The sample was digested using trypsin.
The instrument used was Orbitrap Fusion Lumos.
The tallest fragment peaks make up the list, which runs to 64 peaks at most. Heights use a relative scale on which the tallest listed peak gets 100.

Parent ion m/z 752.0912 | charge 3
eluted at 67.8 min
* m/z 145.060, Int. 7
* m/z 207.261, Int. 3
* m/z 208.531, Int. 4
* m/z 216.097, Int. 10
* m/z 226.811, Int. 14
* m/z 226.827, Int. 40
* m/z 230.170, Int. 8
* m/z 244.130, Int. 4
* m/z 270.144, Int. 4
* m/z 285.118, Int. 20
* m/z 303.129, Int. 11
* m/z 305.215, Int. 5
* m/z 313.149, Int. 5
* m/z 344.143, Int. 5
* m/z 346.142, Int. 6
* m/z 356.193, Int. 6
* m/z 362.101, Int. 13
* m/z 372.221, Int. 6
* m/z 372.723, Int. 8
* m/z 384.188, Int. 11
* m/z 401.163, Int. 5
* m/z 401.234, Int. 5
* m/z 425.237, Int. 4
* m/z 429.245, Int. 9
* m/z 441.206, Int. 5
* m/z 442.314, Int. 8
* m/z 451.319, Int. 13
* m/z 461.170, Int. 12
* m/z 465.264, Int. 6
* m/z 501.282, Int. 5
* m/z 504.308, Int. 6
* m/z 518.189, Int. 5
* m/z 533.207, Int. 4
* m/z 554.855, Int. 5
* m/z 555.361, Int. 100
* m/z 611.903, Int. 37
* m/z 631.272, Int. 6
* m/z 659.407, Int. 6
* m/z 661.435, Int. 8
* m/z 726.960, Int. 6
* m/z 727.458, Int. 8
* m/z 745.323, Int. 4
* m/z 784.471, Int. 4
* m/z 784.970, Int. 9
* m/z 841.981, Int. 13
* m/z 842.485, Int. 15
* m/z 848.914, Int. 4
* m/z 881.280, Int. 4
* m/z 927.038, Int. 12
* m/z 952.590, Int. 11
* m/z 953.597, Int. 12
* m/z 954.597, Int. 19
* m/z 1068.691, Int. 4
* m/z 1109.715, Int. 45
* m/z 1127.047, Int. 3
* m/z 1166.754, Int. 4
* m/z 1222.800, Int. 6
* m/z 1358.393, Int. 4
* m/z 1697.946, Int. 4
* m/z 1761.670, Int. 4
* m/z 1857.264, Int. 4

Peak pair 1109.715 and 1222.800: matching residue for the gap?
The spacing comes out at 113.085. That corresponds to leucine or isoleucine (L/I), residue mass 113.084.

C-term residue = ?
K = lysine.

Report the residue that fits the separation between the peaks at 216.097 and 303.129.
The match is serine (S): gap 87.032, residue mass 87.032.

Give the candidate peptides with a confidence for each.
{"SGASVGIDDMVIPEK(+304.21)K(+304.21)": "99%"}

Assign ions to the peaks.
145.06 → b(2)
216.10 → b(3)
244.13 → int. SVG
285.12 → b(4)-H2O
303.13 → b(4)
305.22 → cleaved tag
344.14 → int. IDD
346.14 → int. DMV
362.10 → int. DDM
384.19 → b(5)-H2O
401.16 → int. GIDD
441.21 → b(6)-H2O
442.31 → y(2)++
451.32 → y(1)
461.17 → int. DDMV
555.36 → y(4)++
611.90 → y(5)++
659.41 → int. PEK(+304.21)
661.44 → y(6)++
726.96 → y(7)++
727.46 → y(7)++ isotope
784.47 → y(8)++
841.98 → y(9)++
842.49 → y(9)++ isotope
927.04 → y(11)++
1109.72 → y(4)
1222.80 → y(5)